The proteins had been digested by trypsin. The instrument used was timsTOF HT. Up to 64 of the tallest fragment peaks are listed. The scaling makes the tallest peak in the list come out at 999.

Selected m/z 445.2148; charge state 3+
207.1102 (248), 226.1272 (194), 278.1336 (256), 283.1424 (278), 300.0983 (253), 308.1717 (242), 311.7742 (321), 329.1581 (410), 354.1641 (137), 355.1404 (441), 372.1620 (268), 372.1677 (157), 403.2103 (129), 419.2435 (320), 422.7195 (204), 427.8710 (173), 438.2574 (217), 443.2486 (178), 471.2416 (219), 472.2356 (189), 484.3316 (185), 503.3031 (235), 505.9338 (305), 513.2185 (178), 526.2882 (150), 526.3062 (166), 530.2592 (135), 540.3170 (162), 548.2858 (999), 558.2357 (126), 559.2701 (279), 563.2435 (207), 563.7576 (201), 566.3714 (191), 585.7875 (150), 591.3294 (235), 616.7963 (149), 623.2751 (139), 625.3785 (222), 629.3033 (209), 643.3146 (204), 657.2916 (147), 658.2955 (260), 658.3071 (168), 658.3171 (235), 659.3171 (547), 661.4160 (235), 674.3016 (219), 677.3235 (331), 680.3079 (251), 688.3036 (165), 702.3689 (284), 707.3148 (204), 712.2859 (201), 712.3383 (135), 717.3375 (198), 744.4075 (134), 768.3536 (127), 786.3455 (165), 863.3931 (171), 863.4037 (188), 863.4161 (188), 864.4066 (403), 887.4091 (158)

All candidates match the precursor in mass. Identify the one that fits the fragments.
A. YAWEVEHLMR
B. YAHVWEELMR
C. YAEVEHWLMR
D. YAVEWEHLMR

Final answer: B, YAHVWEELMR.

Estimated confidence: 0.99
Identified fragments:
| m/z | ion |
|---|---|
| 419.2435 | y3 |
| 548.2858 | y4 |
| 677.3235 | y5 |
| 863.4037 | y6 |
| 585.7875 | y9 2+ |
| 372.1677 | b3 |
| 471.2416 | b4 |
| 329.1581 | b5 2+ |
| 786.3455 | b6 |
| 659.3171 | y5-H2O |
| 768.3536 | b6-H2O |
| 207.1102 | a2 |
| 308.1717 | int AHV |